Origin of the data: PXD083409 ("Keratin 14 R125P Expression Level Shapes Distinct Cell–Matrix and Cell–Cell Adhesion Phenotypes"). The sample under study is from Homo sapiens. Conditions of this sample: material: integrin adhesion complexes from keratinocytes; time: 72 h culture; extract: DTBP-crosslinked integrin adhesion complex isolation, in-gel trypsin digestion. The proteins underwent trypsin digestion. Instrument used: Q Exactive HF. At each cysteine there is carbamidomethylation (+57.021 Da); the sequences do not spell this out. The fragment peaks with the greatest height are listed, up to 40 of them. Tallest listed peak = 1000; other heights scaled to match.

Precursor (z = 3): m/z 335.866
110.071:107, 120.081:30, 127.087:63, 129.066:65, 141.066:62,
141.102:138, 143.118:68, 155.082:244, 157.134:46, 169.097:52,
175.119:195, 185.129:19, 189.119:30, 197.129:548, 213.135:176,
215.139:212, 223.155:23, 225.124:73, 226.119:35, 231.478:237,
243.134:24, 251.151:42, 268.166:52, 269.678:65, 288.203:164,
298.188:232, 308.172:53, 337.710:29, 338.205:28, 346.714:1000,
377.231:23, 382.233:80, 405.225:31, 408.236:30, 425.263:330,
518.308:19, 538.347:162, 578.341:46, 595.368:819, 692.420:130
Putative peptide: ELAPGLHLR (confident, 99%)
Molecular formula: C45H76N14O12 | Monoisotopic mass: 1004.5767 Da | Explained intensity: 85% | Cleavages seen: 7 of 8 | Protein match: Tubulointerstitial nephritis antigen-like (TINAGL1, Q9GZM7) | Location: 30-38 | Organism: Homo sapiens | Residues the ladder does not order: E1-L2
Fragment annotation: 110.071 Imm-H, 127.087 int. PG-CO, 141.102 int. AP-CO, 155.082 int. PG, 157.134 int. LA-CO, 169.097 int. AP, 175.119 y1, 185.129 int. LA, 213.135 y3++, 215.139 a2, 223.155 int. LH-CO, 225.124 b2-H2O, 226.119 int. APG, 231.478 y6+++, 243.134 b2, 251.151 int. LH, 268.166 int. PGL, 269.678 y4++, 288.203 y2, 298.188 y5++, 308.172 int. GLH, 338.205 y6-NH3++, 346.714 y6++, 382.233 y7++, 405.225 int. PGLH, 408.236 y3-NH3, 425.263 y3, 518.308 int. PGLHL, 538.347 y4, 578.341 y5-NH3, 595.368 y5, 692.420 y6